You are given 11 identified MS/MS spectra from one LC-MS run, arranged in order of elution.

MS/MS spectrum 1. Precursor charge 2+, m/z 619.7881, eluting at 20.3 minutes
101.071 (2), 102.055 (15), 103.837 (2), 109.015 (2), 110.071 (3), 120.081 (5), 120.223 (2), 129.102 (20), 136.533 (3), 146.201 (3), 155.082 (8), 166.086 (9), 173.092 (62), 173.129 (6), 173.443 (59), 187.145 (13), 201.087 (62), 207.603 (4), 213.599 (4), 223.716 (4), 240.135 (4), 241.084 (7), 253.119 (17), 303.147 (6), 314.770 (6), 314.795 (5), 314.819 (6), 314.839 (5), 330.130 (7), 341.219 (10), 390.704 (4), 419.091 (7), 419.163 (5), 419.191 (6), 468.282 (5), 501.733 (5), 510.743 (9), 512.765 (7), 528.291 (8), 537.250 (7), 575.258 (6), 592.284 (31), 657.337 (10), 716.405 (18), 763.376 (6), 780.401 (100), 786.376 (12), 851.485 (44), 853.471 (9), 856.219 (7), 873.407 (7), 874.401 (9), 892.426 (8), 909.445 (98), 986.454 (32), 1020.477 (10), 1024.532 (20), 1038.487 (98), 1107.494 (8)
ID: AEEEGGREKSF - 99%
Identified fragments: 102.055 = imm E | 120.081 = imm F | 166.086 = y1 | 173.092 = a2 | 201.087 = b2 | 253.119 = y2 | 330.130 = b3 | 390.704 = y7(2+) | 510.743 = y9-18(2+) | 537.250 = b10(2+) | 575.258 = y10-18(2+) | 763.376 = y7-17 | 780.401 = y7 | 892.426 = y8-17 | 909.445 = y8 | 986.454 = b9 | 1020.477 = y9-18 | 1038.487 = y9

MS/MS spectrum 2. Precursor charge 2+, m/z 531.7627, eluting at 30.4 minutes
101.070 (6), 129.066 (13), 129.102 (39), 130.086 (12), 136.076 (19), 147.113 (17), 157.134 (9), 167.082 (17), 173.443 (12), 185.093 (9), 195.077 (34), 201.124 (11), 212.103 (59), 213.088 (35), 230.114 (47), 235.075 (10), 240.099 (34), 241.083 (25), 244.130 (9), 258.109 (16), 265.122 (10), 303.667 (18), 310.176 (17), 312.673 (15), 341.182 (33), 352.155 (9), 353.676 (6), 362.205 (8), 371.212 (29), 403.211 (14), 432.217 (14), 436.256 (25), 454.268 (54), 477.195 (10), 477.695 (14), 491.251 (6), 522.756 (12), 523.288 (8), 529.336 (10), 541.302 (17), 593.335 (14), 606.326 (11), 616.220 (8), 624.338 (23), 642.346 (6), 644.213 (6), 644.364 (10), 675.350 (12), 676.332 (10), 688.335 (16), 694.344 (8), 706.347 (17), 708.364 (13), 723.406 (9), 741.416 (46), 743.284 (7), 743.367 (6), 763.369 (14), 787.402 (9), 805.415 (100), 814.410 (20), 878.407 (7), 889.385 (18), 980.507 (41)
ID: QEPDKLSM(+15.99)V - 99%
Identified fragments: 101.070 = a1 | 201.124 = y2-64 | 230.114 = a2 | 240.099 = b2-18 | 241.083 = b2-17 | 258.109 = b2 | 265.122 = y2 | 341.182 = int PDK | 352.155 = y3 | 371.212 = y7-64(2+) | 403.211 = y7(2+) | 454.268 = int PDKL | 522.756 = parent-18(2+) | 529.336 = y5-64 | 541.302 = int PDKLS | 593.335 = y5 | 644.364 = y6-64 | 688.335 = int PDKLSM(+15.99) | 694.344 = b6-17 | 708.364 = y6 | 741.416 = y7-64 | 787.402 = y7-18 | 805.415 = y7

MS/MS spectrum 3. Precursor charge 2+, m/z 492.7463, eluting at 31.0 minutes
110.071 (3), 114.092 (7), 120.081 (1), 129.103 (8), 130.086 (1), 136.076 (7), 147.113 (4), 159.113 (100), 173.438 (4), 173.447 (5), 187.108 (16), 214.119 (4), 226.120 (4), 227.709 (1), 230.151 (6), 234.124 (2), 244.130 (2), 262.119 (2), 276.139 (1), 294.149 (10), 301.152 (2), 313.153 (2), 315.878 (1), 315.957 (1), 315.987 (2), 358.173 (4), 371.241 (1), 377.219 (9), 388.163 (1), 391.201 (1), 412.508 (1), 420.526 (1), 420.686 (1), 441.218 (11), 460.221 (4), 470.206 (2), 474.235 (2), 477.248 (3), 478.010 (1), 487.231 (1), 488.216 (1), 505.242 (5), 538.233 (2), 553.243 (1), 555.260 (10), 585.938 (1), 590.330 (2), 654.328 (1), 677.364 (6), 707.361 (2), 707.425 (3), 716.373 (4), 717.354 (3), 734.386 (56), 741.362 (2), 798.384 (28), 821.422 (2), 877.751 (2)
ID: SVGSVNFM(+15.99)K - 99%
Identified fragments: 120.081 = imm F | 129.103 = y1-18 | 130.086 = y1-17 | 147.113 = y1 | 159.113 = a2 | 187.108 = b2 | 214.119 = int VN | 226.120 = b3-18 | 230.151 = y2-64 | 234.124 = int NF-28 | 244.130 = b3 | 262.119 = int NF | 276.139 = y2-18 | 294.149 = y2 | 301.152 = int SVN | 313.153 = b4-18 | 358.173 = int GSVN | 377.219 = y3-64 | 441.218 = y3 | 538.233 = y4-17 | 555.260 = y4 | 590.330 = y5-64 | 654.328 = y5 | 677.364 = y6-64 | 734.386 = y7-64 | 741.362 = y6 | 798.384 = y7

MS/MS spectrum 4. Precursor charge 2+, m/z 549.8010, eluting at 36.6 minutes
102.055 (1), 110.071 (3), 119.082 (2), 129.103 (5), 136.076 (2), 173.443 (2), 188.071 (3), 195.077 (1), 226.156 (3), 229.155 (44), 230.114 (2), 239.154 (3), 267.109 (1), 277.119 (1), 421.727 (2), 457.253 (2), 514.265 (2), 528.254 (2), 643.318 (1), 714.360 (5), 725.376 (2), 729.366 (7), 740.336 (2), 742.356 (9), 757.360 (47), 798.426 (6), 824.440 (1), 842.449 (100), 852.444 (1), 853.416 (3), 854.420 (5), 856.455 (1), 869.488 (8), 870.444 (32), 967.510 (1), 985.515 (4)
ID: TQAREGNLPL - 99%
Identified fragments: 102.055 = imm E | 229.155 = y2 | 230.114 = b2 | 457.253 = b4 | 643.318 = b6 | 729.366 = a7 | 740.336 = b7-17 | 757.360 = b7 | 842.449 = a8 | 853.416 = b8-17 | 869.488 = y8 | 870.444 = b8

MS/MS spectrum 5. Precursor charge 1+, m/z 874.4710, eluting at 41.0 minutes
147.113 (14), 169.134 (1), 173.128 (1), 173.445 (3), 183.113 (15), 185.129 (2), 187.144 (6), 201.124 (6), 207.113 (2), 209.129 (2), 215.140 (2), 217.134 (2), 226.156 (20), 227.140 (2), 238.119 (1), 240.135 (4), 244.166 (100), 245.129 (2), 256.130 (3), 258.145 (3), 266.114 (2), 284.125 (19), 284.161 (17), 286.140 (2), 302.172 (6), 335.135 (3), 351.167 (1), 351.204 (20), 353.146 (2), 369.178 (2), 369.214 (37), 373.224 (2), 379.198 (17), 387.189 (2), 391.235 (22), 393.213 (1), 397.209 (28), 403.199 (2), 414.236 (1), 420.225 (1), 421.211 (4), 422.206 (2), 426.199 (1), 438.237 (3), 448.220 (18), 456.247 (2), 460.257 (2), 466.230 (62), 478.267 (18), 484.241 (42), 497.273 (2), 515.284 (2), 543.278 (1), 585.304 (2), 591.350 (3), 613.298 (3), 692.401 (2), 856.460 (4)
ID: (-17.03)-QATISFPK - 99%
Identified fragments: 147.113 = y1 | 173.128 = int IS-28 | 183.113 = int IS-18 | 187.144 = int TI-28 | 201.124 = int IS | 215.140 = int TI | 217.134 = int FP-28 | 226.156 = y2-18 | 244.166 = y2 | 245.129 = int FP | 256.130 = a3 | 284.125 = b3 | 284.161 = int TIS-18 | 302.172 = int TIS | 369.214 = a4 | 373.224 = y3-18 | 379.198 = b4-18 | 391.235 = y3 | 397.209 = b4 | 456.247 = a5 | 460.257 = y4-18 | 466.230 = b5-18 | 478.267 = y4 | 484.241 = b5 | 591.350 = y5 | 613.298 = b6-18 | 692.401 = y6 | 856.460 = parent-18

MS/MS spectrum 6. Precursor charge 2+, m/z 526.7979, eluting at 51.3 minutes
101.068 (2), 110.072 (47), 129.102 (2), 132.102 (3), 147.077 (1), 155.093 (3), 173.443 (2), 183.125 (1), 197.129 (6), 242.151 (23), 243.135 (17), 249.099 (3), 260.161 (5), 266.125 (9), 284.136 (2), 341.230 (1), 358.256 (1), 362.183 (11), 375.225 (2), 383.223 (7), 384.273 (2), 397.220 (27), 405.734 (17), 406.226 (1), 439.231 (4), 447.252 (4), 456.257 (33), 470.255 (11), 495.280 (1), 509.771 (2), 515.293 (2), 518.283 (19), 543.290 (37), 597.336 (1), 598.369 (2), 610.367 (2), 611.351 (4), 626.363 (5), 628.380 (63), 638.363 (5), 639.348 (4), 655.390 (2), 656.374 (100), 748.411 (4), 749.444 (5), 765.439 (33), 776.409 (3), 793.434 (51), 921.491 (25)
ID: RAIDSIHQL - 99%
Identified fragments: 110.072 = imm H | 132.102 = y1 | 242.151 = y2-18 | 243.135 = y2-17 | 260.161 = y2 | 266.125 = int HQ | 341.230 = b3 | 397.220 = y3 | 439.231 = b4-17 | 456.257 = b4 | 515.293 = a5 | 518.283 = parent-17(2+) | 543.290 = b5 | 597.336 = y5 | 628.380 = a6 | 638.363 = b6-18 | 639.348 = b6-17 | 656.374 = b6 | 765.439 = a7 | 776.409 = b7-17 | 793.434 = b7 | 921.491 = b8

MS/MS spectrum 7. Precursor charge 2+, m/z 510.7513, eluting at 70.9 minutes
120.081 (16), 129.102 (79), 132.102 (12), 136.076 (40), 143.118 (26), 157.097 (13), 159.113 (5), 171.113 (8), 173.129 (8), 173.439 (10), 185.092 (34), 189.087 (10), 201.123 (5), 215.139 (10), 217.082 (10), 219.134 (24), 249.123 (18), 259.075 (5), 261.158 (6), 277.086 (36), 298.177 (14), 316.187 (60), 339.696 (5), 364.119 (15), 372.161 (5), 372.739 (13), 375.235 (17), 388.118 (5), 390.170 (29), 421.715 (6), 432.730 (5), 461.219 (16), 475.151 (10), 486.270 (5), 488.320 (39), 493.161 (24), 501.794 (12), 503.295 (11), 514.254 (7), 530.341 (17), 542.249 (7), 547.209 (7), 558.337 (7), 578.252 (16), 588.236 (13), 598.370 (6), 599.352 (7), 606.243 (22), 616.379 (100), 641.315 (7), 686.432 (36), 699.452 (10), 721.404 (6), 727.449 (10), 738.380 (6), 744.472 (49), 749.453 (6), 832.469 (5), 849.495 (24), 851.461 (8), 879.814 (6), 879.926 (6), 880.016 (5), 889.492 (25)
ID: SEM(+15.99)ELVPSI - 99%
Identified fragments: 132.102 = y1 | 189.087 = a2 | 201.123 = y2-18 | 217.082 = b2 | 219.134 = y2 | 298.177 = y3-18 | 316.187 = y3 | 364.119 = b3 | 372.161 = int M(+15.99)EL-18 | 390.170 = int M(+15.99)EL | 475.151 = b4-18 | 493.161 = b4 | 542.249 = b5-64 | 578.252 = a5 | 588.236 = b5-18 | 606.243 = b5 | 641.315 = b6-64

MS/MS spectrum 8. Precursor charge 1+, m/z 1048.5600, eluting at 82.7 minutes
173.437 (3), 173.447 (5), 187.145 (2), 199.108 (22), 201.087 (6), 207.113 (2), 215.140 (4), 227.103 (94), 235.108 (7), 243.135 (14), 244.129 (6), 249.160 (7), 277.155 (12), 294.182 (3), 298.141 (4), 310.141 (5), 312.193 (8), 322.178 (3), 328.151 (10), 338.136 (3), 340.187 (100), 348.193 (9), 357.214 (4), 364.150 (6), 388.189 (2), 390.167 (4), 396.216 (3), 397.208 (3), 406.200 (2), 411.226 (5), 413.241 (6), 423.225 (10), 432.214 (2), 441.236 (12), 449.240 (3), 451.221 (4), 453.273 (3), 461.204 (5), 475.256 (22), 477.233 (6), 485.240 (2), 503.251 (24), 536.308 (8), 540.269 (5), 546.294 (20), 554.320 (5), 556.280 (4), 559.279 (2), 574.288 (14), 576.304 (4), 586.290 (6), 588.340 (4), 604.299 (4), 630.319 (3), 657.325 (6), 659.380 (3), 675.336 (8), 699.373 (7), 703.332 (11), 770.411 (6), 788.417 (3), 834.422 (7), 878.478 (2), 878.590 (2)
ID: LTPELYAEL - 90%
Identified fragments: 187.145 = a2 | 215.140 = b2 | 243.135 = y2-18 | 312.193 = b3 | 413.241 = a4 | 423.225 = b4-18 | 441.236 = b4 | 477.233 = y4-18 | 536.308 = b5-18 | 554.320 = b5 | 699.373 = b6-18 | 770.411 = b7-18 | 788.417 = b7 | 834.422 = y7

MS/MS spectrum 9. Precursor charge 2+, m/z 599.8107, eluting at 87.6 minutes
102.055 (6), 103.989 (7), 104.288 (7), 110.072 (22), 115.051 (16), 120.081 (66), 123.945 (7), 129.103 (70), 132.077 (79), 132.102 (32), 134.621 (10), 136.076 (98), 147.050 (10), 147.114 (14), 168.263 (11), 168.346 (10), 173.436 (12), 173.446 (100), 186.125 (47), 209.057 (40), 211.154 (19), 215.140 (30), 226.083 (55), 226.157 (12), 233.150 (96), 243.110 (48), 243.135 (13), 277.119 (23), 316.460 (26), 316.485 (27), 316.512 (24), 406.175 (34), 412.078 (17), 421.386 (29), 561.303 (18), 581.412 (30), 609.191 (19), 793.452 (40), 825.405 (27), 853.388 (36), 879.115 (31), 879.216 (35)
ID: NQYGKDFLTL - 99%
Identified fragments: 120.081 = imm F | 132.102 = y1 | 136.076 = imm Y | 215.140 = y2-18 | 226.083 = b2-17 | 233.150 = y2 | 243.110 = b2 | 406.175 = b3 | 793.452 = y7 | 853.388 = b7

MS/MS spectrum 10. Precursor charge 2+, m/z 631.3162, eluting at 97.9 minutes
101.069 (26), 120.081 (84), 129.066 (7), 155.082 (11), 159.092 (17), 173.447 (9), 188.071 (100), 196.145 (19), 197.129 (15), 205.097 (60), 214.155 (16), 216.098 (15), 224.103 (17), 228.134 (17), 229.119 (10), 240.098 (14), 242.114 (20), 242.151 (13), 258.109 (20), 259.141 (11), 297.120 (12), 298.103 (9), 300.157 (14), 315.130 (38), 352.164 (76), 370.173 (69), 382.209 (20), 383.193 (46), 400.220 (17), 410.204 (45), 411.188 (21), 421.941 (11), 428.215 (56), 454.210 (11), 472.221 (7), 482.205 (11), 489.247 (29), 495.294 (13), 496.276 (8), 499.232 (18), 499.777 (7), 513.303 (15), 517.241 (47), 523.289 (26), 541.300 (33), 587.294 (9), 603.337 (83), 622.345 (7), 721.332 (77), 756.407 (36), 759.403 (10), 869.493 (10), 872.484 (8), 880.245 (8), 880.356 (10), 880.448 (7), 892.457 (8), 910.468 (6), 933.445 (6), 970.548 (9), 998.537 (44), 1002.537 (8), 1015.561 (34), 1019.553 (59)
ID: QEGLIPGSQFW - 99%
Identified fragments: 101.069 = a1 | 120.081 = imm F | 159.092 = imm W | 205.097 = y1 | 224.103 = int PGS-18 | 240.098 = b2-18 | 242.114 = int PGS | 258.109 = b2 | 297.120 = b3-18 | 298.103 = b3-17 | 300.157 = int EGL | 315.130 = b3 | 352.164 = y2 | 370.173 = int PGSQ | 400.220 = a4 | 410.204 = b4-18 | 411.188 = b4-17 | 428.215 = b4 | 513.303 = a5 | 517.241 = int PGSQF | 523.289 = b5-18 | 541.300 = b5 | 721.332 = y6 | 892.457 = b9-18 | 910.468 = b9

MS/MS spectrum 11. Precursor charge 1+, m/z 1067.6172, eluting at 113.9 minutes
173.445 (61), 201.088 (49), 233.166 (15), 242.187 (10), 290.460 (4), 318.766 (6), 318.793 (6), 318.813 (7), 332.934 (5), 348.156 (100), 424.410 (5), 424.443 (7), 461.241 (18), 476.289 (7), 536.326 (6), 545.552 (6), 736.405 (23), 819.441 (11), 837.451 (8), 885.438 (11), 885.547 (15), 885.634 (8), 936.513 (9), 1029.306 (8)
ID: AEFIKFTVI - 99%
Identified fragments: 201.088 = b2 | 242.187 = int IK | 348.156 = b3 | 461.241 = b4 | 476.289 = int KFTV | 536.326 = int FIKF | 736.405 = b6 | 819.441 = b7-18 | 837.451 = b7 | 936.513 = b8

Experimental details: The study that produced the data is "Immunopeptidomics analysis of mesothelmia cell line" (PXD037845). Organism of origin: Homo sapiens. No enzymatic digestion preceded the measurement of these peptides. MS instrument: Orbitrap Fusion.